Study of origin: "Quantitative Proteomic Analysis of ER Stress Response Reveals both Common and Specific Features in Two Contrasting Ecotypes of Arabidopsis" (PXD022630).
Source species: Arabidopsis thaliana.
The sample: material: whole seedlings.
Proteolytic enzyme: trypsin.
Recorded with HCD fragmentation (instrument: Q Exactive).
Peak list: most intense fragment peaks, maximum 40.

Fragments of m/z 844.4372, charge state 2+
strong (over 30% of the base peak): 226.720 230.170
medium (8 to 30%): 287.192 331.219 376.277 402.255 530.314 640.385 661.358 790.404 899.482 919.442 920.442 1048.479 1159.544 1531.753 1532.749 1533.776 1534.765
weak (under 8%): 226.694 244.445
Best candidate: (tmt)-TAQMEEETYK(tmt)
Conf.: strong
Mods: a TMT 6/10/11-plex tag on the N-terminus and a TMT 6/10/11-plex tag on K10; Explained intensity: 45%; Bonds covered: 8 of 9; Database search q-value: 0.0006; Precursor neutral mass: 1686.860 Da; Residues whose order the peaks leave open: T8-Y9
Peaks accounted for:
m/z 230.17: cleaved tag
m/z 331.22: b1
m/z 376.28: y1
m/z 402.26: b2
m/z 530.31: b3
m/z 640.39: y3
m/z 661.36: b4
m/z 790.40: b5
m/z 919.44: b6
m/z 920.44: b6 iso1
m/z 1048.48: b7